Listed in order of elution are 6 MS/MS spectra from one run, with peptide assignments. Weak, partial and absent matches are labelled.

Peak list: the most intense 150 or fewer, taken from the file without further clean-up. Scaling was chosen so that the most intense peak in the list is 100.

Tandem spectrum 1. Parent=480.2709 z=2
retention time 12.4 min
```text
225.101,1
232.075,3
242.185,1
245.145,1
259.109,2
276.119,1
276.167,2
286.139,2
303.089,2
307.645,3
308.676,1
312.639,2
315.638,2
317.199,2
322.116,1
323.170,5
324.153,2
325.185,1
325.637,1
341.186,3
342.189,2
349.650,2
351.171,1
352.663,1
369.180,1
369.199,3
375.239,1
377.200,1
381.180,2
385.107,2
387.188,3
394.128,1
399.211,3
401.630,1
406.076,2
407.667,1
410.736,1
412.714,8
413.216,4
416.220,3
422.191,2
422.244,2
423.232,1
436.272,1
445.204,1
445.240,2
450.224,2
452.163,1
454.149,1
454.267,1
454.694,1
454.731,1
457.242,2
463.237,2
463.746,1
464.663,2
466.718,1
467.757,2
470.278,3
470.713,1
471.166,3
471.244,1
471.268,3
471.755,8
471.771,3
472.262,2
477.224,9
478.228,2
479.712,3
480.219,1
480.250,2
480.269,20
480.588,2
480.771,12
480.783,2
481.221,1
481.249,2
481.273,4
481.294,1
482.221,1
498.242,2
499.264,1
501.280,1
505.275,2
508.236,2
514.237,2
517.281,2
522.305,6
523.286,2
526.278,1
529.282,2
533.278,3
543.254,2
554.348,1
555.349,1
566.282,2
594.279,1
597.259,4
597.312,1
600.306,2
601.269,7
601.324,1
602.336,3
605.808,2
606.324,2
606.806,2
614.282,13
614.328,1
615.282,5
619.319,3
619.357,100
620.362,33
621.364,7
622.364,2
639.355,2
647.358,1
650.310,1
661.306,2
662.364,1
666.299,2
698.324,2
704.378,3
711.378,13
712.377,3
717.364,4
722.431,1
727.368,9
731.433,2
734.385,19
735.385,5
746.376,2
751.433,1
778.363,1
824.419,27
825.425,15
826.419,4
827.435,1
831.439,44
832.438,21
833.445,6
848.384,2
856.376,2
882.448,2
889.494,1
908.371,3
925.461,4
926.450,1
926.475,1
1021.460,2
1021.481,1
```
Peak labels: [(276.17, "y(2)+ +SR(+14.02)"), (375.24, "y(3)+ +V"), (522.31, "y(4)+ +F"), (619.36, "y(5)+ +P"), (734.39, "y(6)+ +D"), (831.44, "y(7)+ +P"), (416.22, "y(7)++"), (341.19, "b(3)+ +KPD"), (505.28, "y(4)-NH3+"), (602.34, "y(5)-NH3+"), (717.36, "y(6)-NH3+"), (323.17, "b(3)-H2O+"), (324.15, "b(3)-NH3+"), (377.20, "b(7)-H2O++"), (471.27, "prec-H2O++"), (471.76, "prec-NH3++"), (480.27, "prec++"), (471.77, "prec-H2O++ 13C"), (480.77, "prec++ 13C"), (620.36, "y(5)+ 13C"), (621.36, "y(5)+ 13C2"), (622.36, "y(5)+ 13C3"), (735.39, "y(6)+ 13C"), (832.44, "y(7)+ 13C"), (833.45, "y(7)+ 13C2")]
Leading candidate: KPDPFVSR(+14.02), probability 0.85

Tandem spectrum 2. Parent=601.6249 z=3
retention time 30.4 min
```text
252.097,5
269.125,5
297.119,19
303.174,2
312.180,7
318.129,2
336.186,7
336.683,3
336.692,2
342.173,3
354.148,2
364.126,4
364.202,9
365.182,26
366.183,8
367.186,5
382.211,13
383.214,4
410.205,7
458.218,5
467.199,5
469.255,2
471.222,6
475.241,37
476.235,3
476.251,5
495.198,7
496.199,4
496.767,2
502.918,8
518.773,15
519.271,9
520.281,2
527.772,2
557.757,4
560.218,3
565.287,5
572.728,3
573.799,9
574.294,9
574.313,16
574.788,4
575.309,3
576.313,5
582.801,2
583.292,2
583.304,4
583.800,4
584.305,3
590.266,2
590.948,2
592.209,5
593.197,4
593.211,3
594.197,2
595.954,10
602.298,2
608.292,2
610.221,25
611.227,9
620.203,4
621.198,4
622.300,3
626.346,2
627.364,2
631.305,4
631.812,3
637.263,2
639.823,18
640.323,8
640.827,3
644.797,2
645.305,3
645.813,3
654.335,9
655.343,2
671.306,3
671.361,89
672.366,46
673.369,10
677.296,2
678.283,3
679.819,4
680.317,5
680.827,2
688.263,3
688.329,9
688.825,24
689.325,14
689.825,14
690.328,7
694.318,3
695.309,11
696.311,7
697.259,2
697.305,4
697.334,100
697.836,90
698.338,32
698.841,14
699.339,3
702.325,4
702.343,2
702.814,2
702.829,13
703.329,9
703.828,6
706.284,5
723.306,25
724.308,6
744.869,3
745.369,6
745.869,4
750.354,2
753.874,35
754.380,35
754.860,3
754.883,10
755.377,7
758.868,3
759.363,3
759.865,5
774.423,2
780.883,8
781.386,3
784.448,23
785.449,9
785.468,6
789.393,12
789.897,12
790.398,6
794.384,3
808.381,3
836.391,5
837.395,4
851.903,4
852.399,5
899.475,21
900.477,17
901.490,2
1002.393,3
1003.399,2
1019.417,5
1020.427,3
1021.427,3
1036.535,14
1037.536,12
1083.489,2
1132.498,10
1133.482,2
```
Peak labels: [(312.18, "y(2)+ +HR"), (475.24, "y(3)+ +Y"), (574.31, "y(4)+ +V"), (671.36, "y(5)+ +P"), (336.19, "y(5)++"), (784.45, "y(6)+ +L"), (899.48, "y(7)+ +D"), (1036.54, "y(8)+ +H"), (518.77, "y(8)++"), (582.80, "y(9)++ +Q"), (639.82, "y(10)++ +N"), (697.33, "y(11)++ +D"), (753.87, "y(12)++ +I"), (502.92, "y(12)+++"), (789.39, "y(13)++ +A"), (297.12, "b(3)+ +(-18.01)-ENA"), (410.21, "b(4)+ +I"), (1019.42, "b(9)+"), (1132.50, "b(10)+ +L"), (458.22, "y(3)-NH3+"), (654.34, "y(5)-NH3+"), (573.80, "y(9)-H2O++"), (574.29, "y(9)-NH3++"), (631.31, "y(10)-NH3++"), (688.33, "y(11)-H2O++"), (688.83, "y(11)-NH3++"), (744.87, "y(12)-H2O++"), (745.37, "y(12)-NH3++"), (780.88, "y(13)-NH3++"), (1002.39, "b(9)-NH3+"), (557.76, "b(10)-H2O++"), (269.13, "a(3)+"), (382.21, "a(4)+"), (595.95, "prec-NH3+++"), (471.22, "internal IDNQ"), (495.20, "internal DNQH"), (383.21, "a(4)+ 13C"), (496.20, "internal DNQH 13C"), (519.27, "y(8)++ 13C"), (631.81, "y(10)-NH3++ 13C"), (640.32, "y(10)++ 13C"), (640.83, "y(10)++ 13C2"), (655.34, "y(5)-NH3+ 13C"), (672.37, "y(5)+ 13C"), (673.37, "y(5)+ 13C2"), (689.33, "y(11)-NH3++ 13C"), (689.83, "y(11)-NH3++ 13C2"), (690.33, "y(11)-NH3++ 13C3"), (697.84, "y(11)++ 13C"), (698.34, "y(11)++ 13C2"), (698.84, "y(11)++ 13C3"), (745.87, "y(12)-NH3++ 13C"), (754.38, "y(12)++ 13C"), (754.88, "y(12)++ 13C2"), (781.39, "y(13)-NH3++ 13C"), (785.45, "y(6)+ 13C"), (789.90, "y(13)++ 13C"), (790.40, "y(13)++ 13C2"), (900.48, "y(7)+ 13C"), (1003.40, "b(9)-NH3+ 13C"), (1020.43, "b(9)+ 13C"), (1021.43, "b(9)+ 13C2"), (1037.54, "y(8)+ 13C")]
Leading candidate: (-18.01)-ENAIDNQHDLPVYHR, probability 0.75

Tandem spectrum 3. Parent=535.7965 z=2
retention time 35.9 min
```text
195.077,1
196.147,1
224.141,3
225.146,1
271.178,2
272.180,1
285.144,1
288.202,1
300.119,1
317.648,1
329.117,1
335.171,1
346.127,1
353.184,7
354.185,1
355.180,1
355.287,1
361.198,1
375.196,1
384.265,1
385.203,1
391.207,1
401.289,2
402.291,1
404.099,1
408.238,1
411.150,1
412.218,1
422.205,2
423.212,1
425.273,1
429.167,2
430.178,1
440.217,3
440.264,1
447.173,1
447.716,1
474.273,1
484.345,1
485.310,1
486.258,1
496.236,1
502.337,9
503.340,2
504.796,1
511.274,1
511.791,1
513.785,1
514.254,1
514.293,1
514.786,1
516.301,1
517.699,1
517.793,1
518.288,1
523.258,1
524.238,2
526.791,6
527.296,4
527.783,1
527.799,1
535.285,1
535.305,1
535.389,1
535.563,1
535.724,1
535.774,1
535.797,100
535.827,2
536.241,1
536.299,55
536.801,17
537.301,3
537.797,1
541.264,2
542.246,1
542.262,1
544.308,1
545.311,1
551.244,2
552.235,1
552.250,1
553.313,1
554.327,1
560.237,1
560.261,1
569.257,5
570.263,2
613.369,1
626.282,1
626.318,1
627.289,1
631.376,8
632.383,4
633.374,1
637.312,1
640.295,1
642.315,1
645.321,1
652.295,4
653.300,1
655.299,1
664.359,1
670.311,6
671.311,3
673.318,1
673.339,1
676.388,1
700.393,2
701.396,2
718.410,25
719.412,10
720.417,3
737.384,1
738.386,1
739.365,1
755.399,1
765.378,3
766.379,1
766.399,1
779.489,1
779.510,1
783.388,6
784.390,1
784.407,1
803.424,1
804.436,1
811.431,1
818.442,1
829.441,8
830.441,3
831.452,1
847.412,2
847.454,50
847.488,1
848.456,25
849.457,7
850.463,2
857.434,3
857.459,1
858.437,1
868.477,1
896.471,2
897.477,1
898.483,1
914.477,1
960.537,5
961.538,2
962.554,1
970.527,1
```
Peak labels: no assignments
Leading candidate: no peptide assigned

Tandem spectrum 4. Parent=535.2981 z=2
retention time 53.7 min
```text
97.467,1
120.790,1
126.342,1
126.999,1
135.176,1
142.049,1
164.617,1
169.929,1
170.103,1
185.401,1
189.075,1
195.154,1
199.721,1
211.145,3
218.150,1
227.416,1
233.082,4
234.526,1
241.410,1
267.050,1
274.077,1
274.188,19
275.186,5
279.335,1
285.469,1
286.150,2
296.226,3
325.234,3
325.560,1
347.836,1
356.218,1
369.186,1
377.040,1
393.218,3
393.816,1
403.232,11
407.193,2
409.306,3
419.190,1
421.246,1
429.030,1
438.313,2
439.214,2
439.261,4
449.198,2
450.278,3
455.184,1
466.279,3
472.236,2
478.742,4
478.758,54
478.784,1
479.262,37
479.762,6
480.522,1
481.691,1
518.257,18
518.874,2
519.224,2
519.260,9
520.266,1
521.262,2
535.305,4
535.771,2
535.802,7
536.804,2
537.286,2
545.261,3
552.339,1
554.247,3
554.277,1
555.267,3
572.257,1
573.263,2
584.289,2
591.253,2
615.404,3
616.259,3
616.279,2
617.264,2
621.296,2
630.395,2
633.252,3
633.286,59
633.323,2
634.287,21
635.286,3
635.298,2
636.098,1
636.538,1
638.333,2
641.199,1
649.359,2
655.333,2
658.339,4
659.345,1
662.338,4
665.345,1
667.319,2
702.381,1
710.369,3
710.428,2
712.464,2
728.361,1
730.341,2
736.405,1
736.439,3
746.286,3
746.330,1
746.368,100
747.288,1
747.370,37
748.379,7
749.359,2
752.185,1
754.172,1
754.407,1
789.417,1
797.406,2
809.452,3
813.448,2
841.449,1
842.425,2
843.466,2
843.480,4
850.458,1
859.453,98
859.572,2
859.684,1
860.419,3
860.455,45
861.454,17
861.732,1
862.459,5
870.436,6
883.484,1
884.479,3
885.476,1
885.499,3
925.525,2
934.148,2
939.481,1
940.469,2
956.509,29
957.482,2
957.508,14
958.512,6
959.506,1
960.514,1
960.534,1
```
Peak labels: [(274.19, "y(2)+ +VR"), (403.23, "y(3)+ +E"), (518.26, "y(4)+ +D"), (633.29, "y(5)+ +D"), (746.37, "y(6)+ +L"), (859.45, "y(7)+ +L"), (956.51, "y(8)+ +P"), (478.76, "y(8)++"), (211.15, "b(2)+ +LP"), (552.34, "b(5)+ +LLD"), (616.26, "y(5)-NH3+"), (728.36, "y(6)-H2O+"), (841.45, "y(7)-H2O+"), (842.43, "y(7)-NH3+"), (939.48, "y(8)-NH3+"), (649.36, "b(6)-H2O+"), (479.26, "y(8)++ 13C"), (479.76, "y(8)++ 13C2"), (519.26, "y(4)+ 13C"), (520.27, "y(4)+ 13C2"), (634.29, "y(5)+ 13C"), (635.29, "y(5)+ 13C2"), (747.37, "y(6)+ 13C"), (748.38, "y(6)+ 13C2"), (957.51, "y(8)+ 13C"), (958.51, "y(8)+ 13C2")]
Leading candidate: LPLLDDEVR, probability 0.99

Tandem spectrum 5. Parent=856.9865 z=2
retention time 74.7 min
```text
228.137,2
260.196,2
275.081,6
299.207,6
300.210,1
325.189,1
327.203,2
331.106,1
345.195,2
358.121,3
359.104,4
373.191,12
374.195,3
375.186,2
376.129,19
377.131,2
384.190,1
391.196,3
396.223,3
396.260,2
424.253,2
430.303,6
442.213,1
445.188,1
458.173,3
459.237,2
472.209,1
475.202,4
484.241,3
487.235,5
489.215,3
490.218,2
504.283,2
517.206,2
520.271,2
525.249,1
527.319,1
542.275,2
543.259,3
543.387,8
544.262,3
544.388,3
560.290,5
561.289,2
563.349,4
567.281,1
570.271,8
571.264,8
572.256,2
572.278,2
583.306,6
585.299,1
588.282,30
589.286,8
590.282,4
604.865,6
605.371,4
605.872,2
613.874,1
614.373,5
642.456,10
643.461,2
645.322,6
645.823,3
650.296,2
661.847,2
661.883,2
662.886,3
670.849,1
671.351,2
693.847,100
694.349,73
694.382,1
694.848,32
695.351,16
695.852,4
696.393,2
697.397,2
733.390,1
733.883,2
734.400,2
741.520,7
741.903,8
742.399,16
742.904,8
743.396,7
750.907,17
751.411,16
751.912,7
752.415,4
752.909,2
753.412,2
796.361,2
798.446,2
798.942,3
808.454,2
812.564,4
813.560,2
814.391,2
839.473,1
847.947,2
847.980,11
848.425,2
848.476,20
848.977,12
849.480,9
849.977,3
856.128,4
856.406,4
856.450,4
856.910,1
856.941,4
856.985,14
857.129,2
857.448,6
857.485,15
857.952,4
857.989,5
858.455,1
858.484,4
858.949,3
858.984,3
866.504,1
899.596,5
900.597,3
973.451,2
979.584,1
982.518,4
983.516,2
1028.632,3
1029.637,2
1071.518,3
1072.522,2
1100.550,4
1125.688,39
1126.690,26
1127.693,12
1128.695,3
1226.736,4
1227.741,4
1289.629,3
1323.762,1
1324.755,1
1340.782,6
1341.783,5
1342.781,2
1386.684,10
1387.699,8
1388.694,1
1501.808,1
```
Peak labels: [(260.20, "y(2)+ +LK"), (430.30, "y(4)+ +GL"), (543.39, "y(5)+ +L"), (642.46, "y(6)+ +V"), (741.52, "y(7)+ +V"), (812.56, "y(8)+ +A"), (899.60, "y(9)+ +S"), (1028.63, "y(10)+ +E"), (1125.69, "y(11)+ +P"), (563.35, "y(11)++"), (1226.74, "y(12)+ +T"), (613.87, "y(12)++"), (1340.78, "y(13)+ +N"), (373.19, "b(3)+ +VVC(+71.04)"), (487.24, "b(4)+ +N"), (588.28, "b(5)+ +T"), (1071.52, "b(10)+"), (604.87, "y(12)-H2O++"), (1323.76, "y(13)-NH3+"), (661.88, "y(13)-H2O++"), (798.45, "y(15)-H2O++"), (798.94, "y(15)-NH3++"), (570.27, "b(5)-H2O+"), (796.36, "b(7)-H2O+"), (345.20, "a(3)+"), (459.24, "a(4)+"), (560.29, "a(5)+"), (847.98, "prec-H2O++"), (848.48, "prec-NH3++"), (856.99, "prec++"), (484.24, "internal PESAV"), (489.22, "internal VC(+71.04)NT"), (583.31, "internal PESAVV"), (374.20, "b(3)+ 13C"), (490.22, "internal VC(+71.04)NT 13C"), (544.39, "y(5)+ 13C"), (561.29, "a(5)+ 13C"), (589.29, "b(5)+ 13C"), (605.37, "y(12)-H2O++ 13C"), (605.87, "y(12)-H2O++ 13C2"), (643.46, "y(6)+ 13C"), (848.98, "prec-NH3++ 13C"), (849.48, "prec-NH3++ 13C2"), (849.98, "prec-NH3++ 13C3"), (857.49, "prec++ 13C"), (857.99, "prec++ 13C2"), (858.48, "prec++ 13C3"), (900.60, "y(9)+ 13C"), (1029.64, "y(10)+ 13C"), (1072.52, "b(10)+ 13C"), (1126.69, "y(11)+ 13C"), (1127.69, "y(11)+ 13C2"), (1128.70, "y(11)+ 13C3"), (1227.74, "y(12)+ 13C"), (1324.76, "y(13)-NH3+ 13C"), (1341.78, "y(13)+ 13C"), (1342.78, "y(13)+ 13C2")]
Leading candidate: VVC(+71.04)NTPESAVVLGLLK, probability 0.70

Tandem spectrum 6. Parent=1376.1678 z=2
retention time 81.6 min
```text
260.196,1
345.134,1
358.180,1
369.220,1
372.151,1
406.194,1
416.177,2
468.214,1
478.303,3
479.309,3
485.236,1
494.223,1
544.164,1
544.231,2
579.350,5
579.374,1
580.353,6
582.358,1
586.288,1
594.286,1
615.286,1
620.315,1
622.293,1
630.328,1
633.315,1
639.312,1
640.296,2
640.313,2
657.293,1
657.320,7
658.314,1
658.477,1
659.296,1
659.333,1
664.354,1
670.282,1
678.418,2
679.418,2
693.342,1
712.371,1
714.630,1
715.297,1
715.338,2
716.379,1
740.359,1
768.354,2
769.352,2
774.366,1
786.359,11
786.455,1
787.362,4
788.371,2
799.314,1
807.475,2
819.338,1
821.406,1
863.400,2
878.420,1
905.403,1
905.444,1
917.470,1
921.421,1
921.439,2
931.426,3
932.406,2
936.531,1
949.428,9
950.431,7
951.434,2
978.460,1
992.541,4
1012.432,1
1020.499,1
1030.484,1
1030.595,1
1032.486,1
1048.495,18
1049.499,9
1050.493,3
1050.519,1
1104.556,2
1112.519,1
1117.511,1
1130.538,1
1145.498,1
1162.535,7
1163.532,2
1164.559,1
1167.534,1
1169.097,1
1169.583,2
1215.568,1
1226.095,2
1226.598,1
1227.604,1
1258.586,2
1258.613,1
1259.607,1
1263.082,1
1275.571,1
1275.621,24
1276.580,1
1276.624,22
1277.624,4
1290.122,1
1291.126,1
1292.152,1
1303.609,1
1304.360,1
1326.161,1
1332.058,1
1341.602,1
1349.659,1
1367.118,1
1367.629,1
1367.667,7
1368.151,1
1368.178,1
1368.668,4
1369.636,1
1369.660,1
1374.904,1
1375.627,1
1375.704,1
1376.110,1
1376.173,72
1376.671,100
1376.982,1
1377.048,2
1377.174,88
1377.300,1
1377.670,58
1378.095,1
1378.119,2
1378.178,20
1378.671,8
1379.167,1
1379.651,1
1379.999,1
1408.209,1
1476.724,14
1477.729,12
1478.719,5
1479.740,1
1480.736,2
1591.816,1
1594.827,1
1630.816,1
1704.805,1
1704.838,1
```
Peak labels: [(260.20, "y(2)+ +LK"), (478.30, "y(4)+ +FA"), (579.35, "y(5)+ +T"), (678.42, "y(6)+ +V"), (992.54, "y(9)+ +GQE"), (1476.72, "y(13)+"), (1104.56, "y(19)++"), (544.23, "b(5)+"), (657.32, "b(6)+ +L"), (786.36, "b(7)+ +E"), (949.43, "b(8)+ +Y"), (1048.50, "b(9)+ +V"), (1162.54, "b(10)+ +N"), (1275.62, "b(11)+ +I"), (639.31, "b(6)-H2O+"), (640.30, "b(6)-NH3+"), (768.35, "b(7)-H2O+"), (932.41, "b(8)-NH3+"), (1030.48, "b(9)-H2O+"), (1145.50, "b(10)-NH3+"), (1258.59, "b(11)-NH3+"), (1020.50, "a(9)+"), (1367.67, "prec-NH3++"), (1376.17, "prec++"), (406.19, "internal LEY"), (787.36, "b(7)+ 13C"), (788.37, "b(7)+ 13C2"), (950.43, "b(8)+ 13C"), (951.43, "b(8)+ 13C2"), (1049.50, "b(9)+ 13C"), (1163.53, "b(10)+ 13C"), (1276.62, "b(11)+ 13C"), (1277.62, "b(11)+ 13C2"), (1368.18, "prec-NH3++ 13C"), (1376.67, "prec++ 13C"), (1377.17, "prec++ 13C2"), (1377.67, "prec++ 13C3"), (1477.73, "y(13)+ 13C")]
Leading candidate: ANQSE(+14.02)LEYVNIPEEEGQEVTFALK, probability 0.80

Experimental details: Biological source: Adineta vaga. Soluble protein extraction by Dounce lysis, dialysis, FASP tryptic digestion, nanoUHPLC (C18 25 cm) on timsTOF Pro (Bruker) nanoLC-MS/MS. Experimental condition: material: whole animal soluble protein extract. Cleaved with trypsin. Recorded on timsTOF Pro.